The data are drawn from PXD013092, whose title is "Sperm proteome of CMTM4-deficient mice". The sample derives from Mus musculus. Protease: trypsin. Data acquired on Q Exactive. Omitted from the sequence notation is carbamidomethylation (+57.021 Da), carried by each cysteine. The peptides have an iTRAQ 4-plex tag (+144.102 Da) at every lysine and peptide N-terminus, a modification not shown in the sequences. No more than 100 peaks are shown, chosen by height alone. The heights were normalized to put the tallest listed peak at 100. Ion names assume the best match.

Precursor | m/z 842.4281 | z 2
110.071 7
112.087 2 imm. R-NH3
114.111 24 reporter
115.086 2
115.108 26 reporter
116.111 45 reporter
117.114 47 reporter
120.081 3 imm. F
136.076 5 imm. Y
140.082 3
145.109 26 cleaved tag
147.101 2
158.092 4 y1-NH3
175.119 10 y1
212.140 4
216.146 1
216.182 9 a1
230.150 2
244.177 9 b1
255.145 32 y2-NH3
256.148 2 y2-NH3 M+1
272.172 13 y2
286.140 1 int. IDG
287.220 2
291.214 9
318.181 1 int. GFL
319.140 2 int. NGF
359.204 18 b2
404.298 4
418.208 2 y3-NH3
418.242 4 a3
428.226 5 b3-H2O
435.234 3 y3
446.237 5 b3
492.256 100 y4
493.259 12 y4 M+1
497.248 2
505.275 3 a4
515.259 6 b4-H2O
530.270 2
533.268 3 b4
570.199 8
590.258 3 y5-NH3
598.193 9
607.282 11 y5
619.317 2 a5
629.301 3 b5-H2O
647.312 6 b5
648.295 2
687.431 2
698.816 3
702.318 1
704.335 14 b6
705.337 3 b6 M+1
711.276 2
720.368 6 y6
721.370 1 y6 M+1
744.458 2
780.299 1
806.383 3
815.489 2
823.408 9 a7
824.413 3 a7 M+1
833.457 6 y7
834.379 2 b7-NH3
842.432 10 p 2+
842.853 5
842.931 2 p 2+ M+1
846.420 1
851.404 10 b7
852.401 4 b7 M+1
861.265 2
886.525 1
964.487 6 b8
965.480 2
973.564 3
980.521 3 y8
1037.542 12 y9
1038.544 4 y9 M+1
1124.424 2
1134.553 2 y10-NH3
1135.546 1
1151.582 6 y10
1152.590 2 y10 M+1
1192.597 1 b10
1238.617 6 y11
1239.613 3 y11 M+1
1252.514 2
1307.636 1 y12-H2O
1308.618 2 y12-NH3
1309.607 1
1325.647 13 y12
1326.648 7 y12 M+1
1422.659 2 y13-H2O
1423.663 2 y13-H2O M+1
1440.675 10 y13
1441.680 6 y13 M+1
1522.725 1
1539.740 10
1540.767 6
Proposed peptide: VDSSNGFLIDGYPR, confident
Elemental formula: C72[13C]3H114N19[15N]O24 | Calculated mass: 1682.8386 Da | Precursor error: +1.8 ppm | Intensity explained: 84% | Cleavages seen: 13 of 13 | Taxon: Mus musculus | Precursor neutral mass: 1682.842 Da